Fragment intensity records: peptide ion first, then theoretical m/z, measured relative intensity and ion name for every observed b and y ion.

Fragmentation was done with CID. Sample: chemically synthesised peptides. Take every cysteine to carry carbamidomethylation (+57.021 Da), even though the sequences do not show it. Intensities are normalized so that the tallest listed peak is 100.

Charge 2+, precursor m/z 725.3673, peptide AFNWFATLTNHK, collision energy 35
219.113	3	b(2)
284.172	5	y(2)
333.156	18	b(3)
398.215	11	y(3)
466.253	2	y(8)^2
499.262	27	y(4)
519.235	19	b(4)
559.293	7	y(9)^2
612.346	25	y(5)
616.315	69	y(10)^2
652.315	2	b(11)^2
666.303	15	b(5)
689.849	12	y(11)^2
713.394	47	y(6)
737.341	4	b(6)
784.431	89	y(7)
838.388	3	b(7)
931.500	100	y(8)
951.472	5	b(8)
1052.520	4	b(9)
1117.579	27	y(9)
1166.563	2	b(10)
1231.622	9	y(10)
1303.622	7	b(11)

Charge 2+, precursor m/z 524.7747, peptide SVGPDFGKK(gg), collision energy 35
187.108	4	b(2)
244.129	2	b(3)
261.156	4	y(1)
389.251	2	y(2)
403.214	17	y(6)^2
431.725	100	y(7)^2
446.272	10	y(3)
456.209	4	b(5)
481.259	2	y(8)^2
593.341	10	y(4)
603.277	3	b(6)
708.367	3	y(5)
788.394	4	b(8)
805.420	7	y(6)
862.442	25	y(7)

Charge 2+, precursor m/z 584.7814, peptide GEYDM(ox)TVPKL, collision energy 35
187.071	1	b(2)
260.197	6	y(2)
350.135	1	b(3)
357.250	100	y(3)
456.318	7	y(4)
491.749	23	y(8)^2
519.234	8	b(9)^2
556.271	1	y(9)^2
557.366	4	y(5)
612.197	2	b(5)
704.401	2	y(6)
713.245	4	b(6)
812.313	72	b(7)
819.428	6	y(7)
909.366	3	b(8)
982.491	8	y(8)
1037.461	2	b(9)

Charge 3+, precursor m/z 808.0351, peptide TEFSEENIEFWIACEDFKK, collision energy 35
231.098	2	b(2)
378.166	1	b(3)
736.848	1	y(11)^2
793.390	1	y(12)^2
850.411	4	y(13)^2
914.932	10	y(14)^2
979.454	10	y(15)^2
1022.970	33	y(16)^2
1096.504	100	y(17)^2
1161.025	2	y(18)^2

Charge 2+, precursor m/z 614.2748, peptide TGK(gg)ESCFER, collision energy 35
175.119	2	y(1)
304.162	8	y(2)
309.148	1	b(5)^2
401.214	52	b(3)
451.230	16	y(3)
530.257	27	b(4)
535.240	100	y(7)^2
563.751	28	y(8)^2
698.293	73	y(5)
777.320	6	b(6)
827.335	94	y(6)
924.388	7	b(7)
1053.431	10	b(8)
1069.473	2	y(7)

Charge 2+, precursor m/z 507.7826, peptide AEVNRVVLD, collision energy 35
201.087	6	b(2)
247.129	43	y(2)
300.155	2	b(3)
335.188	2	b(6)^2
346.197	6	y(3)
384.722	12	b(7)^2
407.743	4	y(7)^2
441.264	98	b(8)^2
445.266	4	y(4)
472.264	2	y(8)^2
570.299	6	b(5)
601.367	2	y(5)
669.368	20	b(6)
715.410	10	y(6)
768.436	100	b(7)
814.478	14	y(7)
881.520	9	b(8)

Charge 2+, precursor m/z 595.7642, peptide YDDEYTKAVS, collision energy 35
205.118	1	y(2)
279.098	6	b(2)
394.124	4	b(3)
404.250	4	y(4)
458.190	2	b(7)^2
493.709	16	b(8)^2
505.298	11	y(5)
523.167	9	b(4)
543.243	100	b(9)^2
668.361	10	y(6)
686.230	6	b(5)
787.278	6	b(6)
797.404	3	y(7)
912.431	12	y(8)
915.373	7	b(7)
986.410	28	b(8)
1027.458	1	y(9)
1085.479	17	b(9)

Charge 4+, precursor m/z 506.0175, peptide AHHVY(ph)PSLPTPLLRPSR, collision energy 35
175.119	2	y(1)
209.103	2	b(2)
262.151	3	y(2)
280.180	2	y(7)^3
314.698	1	y(5)^2
344.634	18	b(5)^2
346.162	31	b(3)
359.204	5	y(3)
361.499	1	b(9)^3
371.240	3	y(6)^2
383.908	7	y(10)^3
393.160	11	b(6)^2
412.919	2	y(11)^3
419.767	14	y(7)^2
427.532	8	b(11)^3
436.676	11	b(7)^2
445.231	52	b(4)
465.227	2	b(12)^3
470.290	15	y(8)^2
493.218	75	b(8)^2
515.305	2	y(4)
518.817	100	y(9)^2
526.280	5	y(13)^3
554.955	2	b(14)^3
559.303	1	y(14)^3
575.359	8	y(10)^2
587.306	4	b(15)^3
592.268	2	b(10)^2
604.989	4	y(15)^3
616.317	2	b(16)^3
618.875	8	y(11)^2
628.389	3	y(5)
640.795	3	b(11)^2
650.675	2	y(16)^3
667.401	18	y(12)^2
688.260	16	b(5)
741.473	1	y(6)
872.345	6	b(7)
985.429	5	b(8)

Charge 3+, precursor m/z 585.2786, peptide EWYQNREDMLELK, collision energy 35
260.197	7	y(2)
316.129	2	b(2)
317.186	6	y(5)^2
374.699	7	y(6)^2
389.239	5	y(3)
439.220	2	y(7)^2
479.193	3	b(3)
502.324	13	y(4)
503.723	5	b(7)^2
517.271	21	y(8)^2
561.236	5	b(8)^2
574.292	100	y(9)^2
607.251	1	b(4)
626.756	2	b(9)^2
633.364	14	y(5)
638.322	70	y(10)^2
683.298	2	b(10)^2
719.853	64	y(11)^2
721.294	9	b(5)
747.820	2	b(11)^2
748.391	20	y(6)
804.362	2	b(12)^2
812.893	2	y(12)^2
877.395	10	b(6)

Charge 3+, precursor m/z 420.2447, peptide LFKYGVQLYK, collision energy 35
147.113	3	y(1)
261.160	10	b(2)
276.163	6	y(4)^2
276.663	1	b(4)^2
310.176	4	y(2)
325.697	3	y(5)^2
354.708	7	b(6)^2
389.255	2	b(3)
435.740	2	y(7)^2
499.787	82	y(8)^2
551.319	15	y(4)
552.318	4	b(4)
573.321	100	y(9)^2
707.409	2	y(6)
708.408	5	b(6)
870.472	5	y(7)